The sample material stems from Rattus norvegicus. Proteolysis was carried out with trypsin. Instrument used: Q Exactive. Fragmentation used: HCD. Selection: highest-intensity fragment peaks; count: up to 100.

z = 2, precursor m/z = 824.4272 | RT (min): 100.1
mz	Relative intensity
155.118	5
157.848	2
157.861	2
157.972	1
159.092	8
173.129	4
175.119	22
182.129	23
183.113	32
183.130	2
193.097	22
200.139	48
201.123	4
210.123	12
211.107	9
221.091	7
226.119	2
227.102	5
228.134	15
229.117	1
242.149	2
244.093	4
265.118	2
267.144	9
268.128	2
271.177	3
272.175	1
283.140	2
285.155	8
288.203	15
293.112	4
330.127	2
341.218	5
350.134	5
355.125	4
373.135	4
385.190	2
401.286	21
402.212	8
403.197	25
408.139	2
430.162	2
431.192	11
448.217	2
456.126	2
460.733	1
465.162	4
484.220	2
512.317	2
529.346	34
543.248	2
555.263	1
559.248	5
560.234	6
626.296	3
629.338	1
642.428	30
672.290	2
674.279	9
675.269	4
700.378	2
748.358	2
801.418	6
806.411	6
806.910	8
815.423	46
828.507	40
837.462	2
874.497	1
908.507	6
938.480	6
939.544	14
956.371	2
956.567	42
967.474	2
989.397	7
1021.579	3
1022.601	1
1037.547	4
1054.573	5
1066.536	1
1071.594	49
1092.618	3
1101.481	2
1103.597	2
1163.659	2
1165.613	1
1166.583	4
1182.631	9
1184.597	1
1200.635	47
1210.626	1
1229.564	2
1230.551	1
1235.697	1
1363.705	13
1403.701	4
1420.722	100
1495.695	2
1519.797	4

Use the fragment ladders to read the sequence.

Given a precursor m/z of 824.4272 and a charge of 2+, the neutral mass equals 1646.840 Da.

Reading the y ions from the C-terminus, with water plus a proton (19.018) as the start:
y1 175.119: +156.101 = R
y2 288.203: +113.084 = L/I
y3 401.286: +113.083 = L/I
y4 529.346: +128.060 = Q
y5 642.428: +113.082 = L/I
y6 828.507: +186.079 = W
y7 956.567: +128.060 = Q
y8 1071.594: +115.027 = D
y9 1200.635: +129.041 = E
y10 1363.705: +163.070 = Y
y11 1420.722: +57.017 = G
y12 1519.797: +99.075 = V
Subtracting the last y ion from MH+: 128.05 = Q

From the N-terminus, the b series, with one proton (1.007) as its origin:
b2 228.134: +227.127 = tentatively A + R, or L/I + N, or Q + V, order unknown
b3 285.155: +57.021 = G
b4 448.217: +163.062 = Y

QVGYEDQWLQLLR matches; calculated mass 1646.842 Da. Note that the steps do not separate L from I.

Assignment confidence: 0.99
Fragment assignments:
159.092: immonium W
175.119: y1
193.097: GY-CO internal
200.139: a2
210.123: b2-H2O
211.107: b2-NH3
221.091: GY internal
228.134: b2
242.149: LQ internal
244.093: DQ internal
265.118: YE-CO internal
267.144: b3-H2O
268.128: b3-NH3
271.177: y2-NH3
285.155: b3
288.203: y2
293.112: YE internal
350.134: GYE internal
355.125: EDQ-H2O internal
373.135: EDQ internal
401.286: y3
408.139: YED internal
431.192: b4-NH3
448.217: b4
465.162: GYED internal
512.317: y4-NH3
529.346: y4
559.248: b5-H2O
560.234: b5-NH3
642.428: y5
674.279: b6-H2O
815.423: p-H2O++
828.507: y6
939.544: y7-NH3
956.567: y7
989.397: b8-NH3
1054.573: y8-NH3
1071.594: y8
1182.631: y9-H2O
1200.635: y9
1229.564: b10-H2O
1230.551: b10-NH3
1363.705: y10
1403.701: y11-NH3
1420.722: y11
1519.797: y12